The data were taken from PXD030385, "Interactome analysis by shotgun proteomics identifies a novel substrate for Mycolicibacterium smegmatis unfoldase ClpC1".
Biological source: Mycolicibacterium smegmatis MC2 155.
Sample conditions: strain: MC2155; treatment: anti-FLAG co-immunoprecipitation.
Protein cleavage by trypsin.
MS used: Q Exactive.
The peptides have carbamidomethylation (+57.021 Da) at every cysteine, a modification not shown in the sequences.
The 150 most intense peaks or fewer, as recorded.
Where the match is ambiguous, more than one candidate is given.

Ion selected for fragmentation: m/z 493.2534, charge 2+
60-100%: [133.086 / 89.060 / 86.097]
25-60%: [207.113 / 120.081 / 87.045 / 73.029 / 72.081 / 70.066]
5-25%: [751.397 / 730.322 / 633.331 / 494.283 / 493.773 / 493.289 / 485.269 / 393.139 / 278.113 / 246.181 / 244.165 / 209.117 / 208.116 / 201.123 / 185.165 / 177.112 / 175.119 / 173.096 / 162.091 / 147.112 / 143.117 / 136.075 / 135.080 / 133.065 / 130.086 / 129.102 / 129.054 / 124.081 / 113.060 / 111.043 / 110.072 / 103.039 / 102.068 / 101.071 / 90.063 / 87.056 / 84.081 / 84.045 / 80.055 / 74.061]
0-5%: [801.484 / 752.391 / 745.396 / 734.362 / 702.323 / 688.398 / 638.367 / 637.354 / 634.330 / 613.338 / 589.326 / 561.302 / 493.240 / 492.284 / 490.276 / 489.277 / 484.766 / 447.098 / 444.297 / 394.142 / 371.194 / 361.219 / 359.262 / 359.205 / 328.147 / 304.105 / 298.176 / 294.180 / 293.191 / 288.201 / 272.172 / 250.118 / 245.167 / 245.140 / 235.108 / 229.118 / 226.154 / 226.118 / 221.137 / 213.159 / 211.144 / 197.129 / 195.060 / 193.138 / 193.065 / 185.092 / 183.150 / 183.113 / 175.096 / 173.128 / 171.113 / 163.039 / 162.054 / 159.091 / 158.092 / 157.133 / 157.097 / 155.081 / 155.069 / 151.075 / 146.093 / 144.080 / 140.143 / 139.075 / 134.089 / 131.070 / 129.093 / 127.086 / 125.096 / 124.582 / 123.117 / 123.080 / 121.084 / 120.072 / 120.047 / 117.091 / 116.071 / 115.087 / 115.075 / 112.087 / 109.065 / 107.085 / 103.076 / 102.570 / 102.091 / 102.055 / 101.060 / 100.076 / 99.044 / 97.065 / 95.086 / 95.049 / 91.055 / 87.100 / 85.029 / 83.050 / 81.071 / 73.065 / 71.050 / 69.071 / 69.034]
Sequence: SFNYDLVK
Conf.: strong
Precursor error: +0.6 ppm
Matched intensity: 29%
Bond coverage: 5 of 7
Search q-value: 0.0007
Source protein: Immunogenic protein MPB64/MPT64 (MSMEG_1051, A0QRB0)
Protein positions: 136-143
Measured neutral mass: 984.492 Da
Residues whose order the peaks leave open: S1-F2, Y4-D5
Annotation: immonium V = 72.08, immonium K-NH3 = 84.08, immonium L/I = 86.10, immonium N = 87.06, immonium L/I iso1 = 87.10, immonium F = 120.08, immonium F iso1 = 121.08, y1-H2O = 129.10, y1-NH3 = 130.09, immonium Y = 136.08, y1 = 147.11, a2 = 207.11, a2 iso1 = 208.12, b2 = 235.11, y2 = 246.18, y3 = 359.26, int(NYD) = 393.14, int(NYD) iso1 = 394.14, y5 = 637.35, y6 = 751.40
Another precursor seems to contribute: SPLVLDVSR/2 at m/z 493.29, with y1 = 175.12, b2 = 185.09, b3 = 298.18, y3 = 361.22, y5 = 589.33, y6 = 688.40, y7 = 801.48